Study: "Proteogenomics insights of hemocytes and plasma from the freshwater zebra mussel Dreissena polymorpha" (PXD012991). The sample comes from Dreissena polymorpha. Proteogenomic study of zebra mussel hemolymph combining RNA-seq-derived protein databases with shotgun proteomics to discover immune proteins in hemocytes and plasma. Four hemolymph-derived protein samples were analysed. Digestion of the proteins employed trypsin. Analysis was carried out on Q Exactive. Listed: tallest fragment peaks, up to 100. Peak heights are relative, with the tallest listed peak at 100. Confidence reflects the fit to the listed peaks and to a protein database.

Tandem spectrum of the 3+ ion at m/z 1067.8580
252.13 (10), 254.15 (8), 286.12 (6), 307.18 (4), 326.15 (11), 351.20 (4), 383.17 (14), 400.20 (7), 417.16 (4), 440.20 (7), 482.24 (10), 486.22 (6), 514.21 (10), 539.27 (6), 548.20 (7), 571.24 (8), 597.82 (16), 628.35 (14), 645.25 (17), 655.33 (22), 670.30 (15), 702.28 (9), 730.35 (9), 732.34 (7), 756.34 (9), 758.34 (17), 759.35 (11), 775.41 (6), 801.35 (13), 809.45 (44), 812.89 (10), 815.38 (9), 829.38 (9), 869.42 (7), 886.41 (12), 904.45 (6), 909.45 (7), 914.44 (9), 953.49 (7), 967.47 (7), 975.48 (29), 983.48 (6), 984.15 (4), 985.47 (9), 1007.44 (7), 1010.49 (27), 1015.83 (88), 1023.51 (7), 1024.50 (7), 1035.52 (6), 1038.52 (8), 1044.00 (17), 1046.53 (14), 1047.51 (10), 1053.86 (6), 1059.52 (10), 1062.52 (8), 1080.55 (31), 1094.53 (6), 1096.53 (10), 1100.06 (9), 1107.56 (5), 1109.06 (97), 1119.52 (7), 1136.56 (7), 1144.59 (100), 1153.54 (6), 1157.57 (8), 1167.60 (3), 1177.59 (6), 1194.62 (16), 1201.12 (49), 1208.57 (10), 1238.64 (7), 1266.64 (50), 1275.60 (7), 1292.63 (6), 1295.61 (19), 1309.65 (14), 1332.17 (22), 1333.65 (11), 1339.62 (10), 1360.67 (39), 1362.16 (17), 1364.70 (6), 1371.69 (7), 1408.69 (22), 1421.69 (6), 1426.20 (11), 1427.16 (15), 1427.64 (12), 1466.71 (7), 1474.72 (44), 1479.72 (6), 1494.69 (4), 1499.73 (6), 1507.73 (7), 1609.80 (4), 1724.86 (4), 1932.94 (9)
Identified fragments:
809.45 y7
1038.52 y9
1194.62 y10
597.82 y10(2+)
1309.65 y11
655.33 y11(2+)
812.89 y14(2+)
975.48 y17(2+)
1080.55 y19(2+)
1109.06 y20(2+)
1144.59 y21(2+)
1201.12 y22(2+)
1266.64 y23(2+)
1332.17 y24(2+)
1360.67 y25(2+)
1426.20 y26(2+)
1474.72 y27(2+)
983.48 y27(3+)
1015.83 y28(3+)
254.15 b3
351.20 b4
482.24 b5
539.27 b6
670.30 b7
801.35 b8
914.44 b9
985.47 b10
1177.59 y10-17
1292.63 y11-17
1494.69 y13-17
1932.94 y17-17
1023.51 y18-17(2+)
1100.06 y20-18(2+)
252.13 internal-GPP
286.12 internal-PMG
326.15 internal-PPM
383.17 internal-GPPM
548.20 internal-PMGMM
645.25 internal-PPMGMM
Top candidate: VGPPMGMMIAGPIPVELSDDRNDSYLSAIR
Estimated confidence: very likely
Mods: none | Calculated monoisotopic mass: 3200.5668 Da | Precursor mass error: -4.6 ppm | Intensity explained: 62% | Taxon: Dreissena polymorpha | Neutral mass: 3200.552 Da | Stretches of unproven order: V1-G2, P12-I13, P14-E16, L17-D19, N22-D23, S24-R30